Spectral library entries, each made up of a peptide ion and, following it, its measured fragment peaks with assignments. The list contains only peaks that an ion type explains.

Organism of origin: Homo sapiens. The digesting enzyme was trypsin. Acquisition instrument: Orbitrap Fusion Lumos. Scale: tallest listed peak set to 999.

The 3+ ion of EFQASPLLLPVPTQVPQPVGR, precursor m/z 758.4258
169.1323	198	int PV-CO
171.1124	52	int PT-CO
175.1179	63	y1
181.0959	25	int PT-H2O
183.1479	83	int PL-CO
197.1277	70	int PV
199.1061	30	int PT
200.1380	75	int QV-CO
211.1424	101	int PL
226.1192	54	int PQ
228.1336	40	int QV
230.1115	34	int TQ
249.1237	66	a2
259.1071	45	b2-H2O
277.1157	47	b2
309.1544	118	int PTQ-H2O
324.2271	137	int PLL
327.1653	181	int PTQ
329.1822	46	int TQV
369.2123	40	int ASPL
387.1650	148	b3-H2O
405.1748	55	b3
426.2345	122	int VPTQ
428.2601	157	y4
437.3130	59	int PLLL
458.2066	46	b4-H2O
476.2123	37	b4
539.8027	148	y10^2
545.2342	86	b5-H2O
563.2442	59	b5
653.3718	999	y6
752.4421	139	y7
755.3622	45	b7-H2O
773.3754	48	b7
798.4802	92	y15-H2O^2
863.4776	163	y8-NH3
880.4975	106	y8
886.4643	148	b8
963.5403	32	y9-H2O
981.5378	144	y9
999.5472	110	b9
1060.5911	45	y10-H2O
1061.5703	79	y10-NH3
1078.5983	908	y10
1177.6698	50	y11
1257.7043	61	y12-NH3
1274.7240	418	y12
1387.7881	61	y13
Reliability: 99%

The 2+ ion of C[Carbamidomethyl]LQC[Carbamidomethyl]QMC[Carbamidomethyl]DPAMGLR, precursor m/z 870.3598
158.0921	24	y1-NH3
175.1187	114	y1
246.1268	432	a2
274.1218	142	b2
289.0964	86	int QC[Carbamidomethyl]
345.2249	134	y3
385.1545	34	b3-NH3
402.1810	181	b3
420.1376	29	int C[Carbamidomethyl]QM
476.2635	76	y4
627.3329	43	y6-NH3
644.3551	999	y6
724.7916	42	y12-H2O^2
759.3819	68	y7
919.4137	195	y8
1050.4536	250	y9
1161.4882	82	y10-NH3
1178.5085	166	y10
1321.5077	35	y11-NH3
1338.5381	327	y11
1466.6002	135	y12
Reliability: 99%